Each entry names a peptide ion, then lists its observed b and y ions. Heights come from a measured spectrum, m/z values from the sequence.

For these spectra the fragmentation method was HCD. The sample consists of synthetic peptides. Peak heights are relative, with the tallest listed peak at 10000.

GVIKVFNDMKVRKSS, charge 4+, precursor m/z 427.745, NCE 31
(106.050 | 1100) "y1";
(157.097 | 1500) "b2";
(193.082 | 200) "y2";
(270.181 | 200) "b3";
(279.165 | 300) "y7+++";
(321.177 | 200) "y3";
(352.724 | 800) "y6++";
(378.211 | 100) "b10+++";
(404.545 | 300) "y10+++";
(418.245 | 3501) "y7++";
(437.245 | 300) "b8++";
(437.568 | 100) "y11+++";
(475.758 | 1200) "y8++";
(477.278 | 1000) "y4";
(480.266 | 3701) "y12+++";
(497.345 | 400) "b5";
(517.961 | 2300) "y13+++";
(532.779 | 2200) "y9++";
(534.976 | 200) "b14+++";
(576.346 | 1899) "y5";
(606.314 | 5098) "y10++";
(616.347 | 200) "b11++";
(644.413 | 200) "b6";
(655.848 | 10000) "y11++";
(704.441 | 1200) "y6";
(719.895 | 3401) "y12++";
(835.482 | 600) "y7";
(950.509 | 400) "y8";
(1064.552 | 500) "y9";
(1211.620 | 200) "y10"

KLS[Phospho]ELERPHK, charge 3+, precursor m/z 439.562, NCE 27
(147.113 | 6842) "y1";
(242.186 | 2808) "b2";
(269.166 | 877) "y4++";
(284.172 | 351) "y2";
(333.688 | 526) "y5++";
(381.224 | 3160) "y3";
(390.230 | 2808) "y6++";
(409.185 | 351) "b3";
(454.751 | 1930) "y7++";
(468.731 | 877) "b7++";
(517.258 | 526) "b8++";
(538.250 | 2457) "y8++";
(585.787 | 5968) "b9++";
(594.792 | 10000) "y9++";
(666.368 | 1229) "y5";
(779.452 | 526) "y6"

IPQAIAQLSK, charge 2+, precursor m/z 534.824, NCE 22
(211.144 | 448) "b2";
(234.145 | 149) "y2";
(339.203 | 149) "b3";
(410.240 | 298) "b4";
(429.756 | 448) "y8++";
(478.282 | 10000) "y9++";
(523.324 | 149) "b5";
(546.325 | 448) "y5";
(659.409 | 298) "y6";
(730.446 | 597) "y7";
(858.504 | 746) "y8";
(955.557 | 298) "y9"